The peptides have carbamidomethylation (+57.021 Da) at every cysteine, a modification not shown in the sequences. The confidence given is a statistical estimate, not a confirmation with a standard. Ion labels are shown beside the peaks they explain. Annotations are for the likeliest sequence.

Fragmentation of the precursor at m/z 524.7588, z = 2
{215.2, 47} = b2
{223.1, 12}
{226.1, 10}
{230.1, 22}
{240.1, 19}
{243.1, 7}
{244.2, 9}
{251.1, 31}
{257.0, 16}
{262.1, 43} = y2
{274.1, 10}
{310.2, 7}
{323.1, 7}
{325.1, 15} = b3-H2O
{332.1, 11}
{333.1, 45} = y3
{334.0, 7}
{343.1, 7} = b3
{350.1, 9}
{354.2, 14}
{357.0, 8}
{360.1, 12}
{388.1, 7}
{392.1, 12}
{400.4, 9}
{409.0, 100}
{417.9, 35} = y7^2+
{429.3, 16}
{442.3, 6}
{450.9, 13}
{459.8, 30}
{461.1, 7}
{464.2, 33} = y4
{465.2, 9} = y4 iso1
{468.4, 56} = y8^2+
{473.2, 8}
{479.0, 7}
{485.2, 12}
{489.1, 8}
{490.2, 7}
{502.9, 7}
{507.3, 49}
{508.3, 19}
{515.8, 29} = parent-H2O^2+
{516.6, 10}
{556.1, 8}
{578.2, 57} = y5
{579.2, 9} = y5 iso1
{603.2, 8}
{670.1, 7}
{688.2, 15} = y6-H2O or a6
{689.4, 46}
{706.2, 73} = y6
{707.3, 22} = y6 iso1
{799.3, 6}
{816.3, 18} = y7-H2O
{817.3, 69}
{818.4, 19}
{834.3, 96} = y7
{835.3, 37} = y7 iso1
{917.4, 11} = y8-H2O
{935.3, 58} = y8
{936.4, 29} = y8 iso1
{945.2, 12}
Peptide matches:
1. LTQQNMADK, 0.99
Precursor mass error: +1.1 ppm | Order not fixed by the main ion series: D8-K9

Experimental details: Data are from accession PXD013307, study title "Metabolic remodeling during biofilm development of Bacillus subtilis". Sample organism: Bacillus subtilis subsp. subtilis NCIB 3610 = ATCC 6051 = DSM 10. The sample: strain: NCIB 3610; material: pellicle biofilm cells; time: 32 h. Peptides were generated by digestion with trypsin. Frag. method: HCD. The fragment scans are low resolution (about ±0.5 m/z).